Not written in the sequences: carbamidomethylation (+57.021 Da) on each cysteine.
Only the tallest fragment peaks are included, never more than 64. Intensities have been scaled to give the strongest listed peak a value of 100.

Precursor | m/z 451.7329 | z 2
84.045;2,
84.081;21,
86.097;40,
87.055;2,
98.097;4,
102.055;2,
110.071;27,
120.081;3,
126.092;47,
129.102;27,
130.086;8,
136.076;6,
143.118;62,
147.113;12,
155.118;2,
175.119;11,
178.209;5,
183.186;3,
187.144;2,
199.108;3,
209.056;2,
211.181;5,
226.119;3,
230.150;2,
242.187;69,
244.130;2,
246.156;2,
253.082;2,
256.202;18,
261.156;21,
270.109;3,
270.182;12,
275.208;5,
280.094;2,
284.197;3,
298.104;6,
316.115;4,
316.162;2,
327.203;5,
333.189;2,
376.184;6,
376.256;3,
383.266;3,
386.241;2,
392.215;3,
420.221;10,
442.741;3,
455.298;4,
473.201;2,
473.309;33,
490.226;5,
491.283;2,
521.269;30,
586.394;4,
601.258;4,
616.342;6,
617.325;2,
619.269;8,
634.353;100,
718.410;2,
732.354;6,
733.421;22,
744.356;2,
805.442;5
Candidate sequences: {"[Acetyl]-KEINDNK": "likely, 75%", "[Acetyl]-KIENDNK": "unlikely, 20%"}
The order of two neighbouring residues is in doubt.
Assigned peaks, assuming the first:
y1 +K	147.113
y2 +N	261.156
y3 +D	376.184
y4 +N	490.226
y6 +EI	732.354
y1-18	129.102
y1-17	130.086
y2-17	244.130
y4-17	473.201
a1	143.118
immonium E-18	84.045
immonium K-17	84.081
immonium L/I	86.097
immonium N	87.055
immonium E	102.055

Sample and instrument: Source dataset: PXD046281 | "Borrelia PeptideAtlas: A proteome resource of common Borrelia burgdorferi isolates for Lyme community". The origin of the sample is Borreliella burgdorferi. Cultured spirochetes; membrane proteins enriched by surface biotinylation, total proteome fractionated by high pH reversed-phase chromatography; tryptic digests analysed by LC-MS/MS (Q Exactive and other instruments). Recorded for this sample: run type: fraction series; strain: B31-5A4; extract: total proteome, high pH reversed-phase fractionation; fraction: fraction 1.